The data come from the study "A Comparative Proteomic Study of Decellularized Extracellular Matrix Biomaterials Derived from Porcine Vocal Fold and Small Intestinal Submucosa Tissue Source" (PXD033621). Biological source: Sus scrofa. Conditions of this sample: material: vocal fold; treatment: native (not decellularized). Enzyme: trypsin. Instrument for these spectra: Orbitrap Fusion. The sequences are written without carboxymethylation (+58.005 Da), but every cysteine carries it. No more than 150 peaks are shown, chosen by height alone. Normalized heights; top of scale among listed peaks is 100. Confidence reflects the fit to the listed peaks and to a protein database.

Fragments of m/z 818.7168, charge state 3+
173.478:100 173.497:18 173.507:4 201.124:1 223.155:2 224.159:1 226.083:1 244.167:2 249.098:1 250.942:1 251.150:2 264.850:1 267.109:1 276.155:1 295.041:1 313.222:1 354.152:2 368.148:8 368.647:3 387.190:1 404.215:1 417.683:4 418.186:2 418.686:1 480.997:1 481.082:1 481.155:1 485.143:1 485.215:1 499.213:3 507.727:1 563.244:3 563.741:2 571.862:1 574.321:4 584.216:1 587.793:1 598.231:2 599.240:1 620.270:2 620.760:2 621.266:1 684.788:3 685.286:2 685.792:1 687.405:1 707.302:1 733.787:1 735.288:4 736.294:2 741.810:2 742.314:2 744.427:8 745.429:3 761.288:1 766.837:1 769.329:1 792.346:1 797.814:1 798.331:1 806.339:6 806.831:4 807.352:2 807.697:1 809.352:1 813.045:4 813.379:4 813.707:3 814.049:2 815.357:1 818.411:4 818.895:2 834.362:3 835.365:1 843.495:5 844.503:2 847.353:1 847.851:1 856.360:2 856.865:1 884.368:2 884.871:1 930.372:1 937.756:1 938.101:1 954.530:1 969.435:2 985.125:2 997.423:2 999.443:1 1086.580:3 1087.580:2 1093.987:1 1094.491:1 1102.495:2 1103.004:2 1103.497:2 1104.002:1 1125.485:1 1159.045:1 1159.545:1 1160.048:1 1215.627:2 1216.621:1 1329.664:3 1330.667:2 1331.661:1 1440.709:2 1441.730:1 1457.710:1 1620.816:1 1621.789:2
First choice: HIDCAHVYQNENEVGLGLQEK
Estimated confidence: very high
Molecular formula: C104H160N30O37S | Cleavages seen: 17 of 20 | Neutral mass: 2453.129 Da | Order not shown by the fragments: D3-A5, E20-K21
Fragment assignments:
| m/z | ion |
|---|---|
| 223.155 | a2 |
| 224.159 | a2 isotope |
| 251.150 | b2 |
| 276.155 | y2 |
| 368.148 | b6++ |
| 368.647 | b6++ isotope |
| 387.190 | y3-NH3 |
| 404.215 | y3 |
| 417.683 | b7++ |
| 418.186 | b7++ isotope |
| 418.686 | b7++ 2nd isotope |
| 485.143 | DCAH internal |
| 499.213 | b8++ |
| 563.244 | b9++ |
| 563.741 | b9++ isotope |
| 574.321 | y5 |
| 598.231 | b5 |
| 599.240 | b5 isotope |
| 620.270 | b10++ |
| 684.788 | b11++ |
| 685.286 | b11++ isotope |
| 685.792 | b11++ 2nd isotope |
| 687.405 | y6 |
| 735.288 | b6 |
| 736.294 | b6 isotope |
| 741.810 | b12++ |
| 742.314 | b12++ isotope |
| 744.427 | y7 |
| 745.429 | y7 isotope |
| 797.814 | b13-NH3++ |
| 806.339 | b13++ |
| 813.045 | p-NH3+++ |
| 813.379 | p-NH3+++ isotope |
| 813.707 | p-NH3+++ 2nd isotope |
| 834.362 | b7 |
| 835.365 | b7 isotope |
| 843.495 | y8 |
| 844.503 | y8 isotope |
| 847.353 | b14-NH3++ |
| 847.851 | b14-NH3++ isotope |
| 884.368 | b15++ |
| 884.871 | b15++ isotope |
| 954.530 | y9-H2O |
| 969.435 | b17++ |
| 997.423 | b8 |
| 1086.580 | y10 |
| 1087.580 | y10 isotope |
| 1093.987 | y19-NH3++ |
| 1094.491 | y19-NH3++ isotope |
| 1102.495 | y19++ |
| 1103.004 | y19++ isotope |
| 1103.497 | y19++ 2nd isotope |
| 1104.002 | y19++ 3rd isotope |
| 1125.485 | b9 |
| 1159.045 | y20++ |
| 1159.545 | y20++ isotope |
| 1160.048 | y20++ 2nd isotope |
| 1215.627 | y11 |
| 1216.621 | y11 isotope |
| 1329.664 | y12 |
| 1330.667 | y12 isotope |
| 1331.661 | y12 2nd isotope |
| 1440.709 | y13-NH3 |
| 1457.710 | y13 |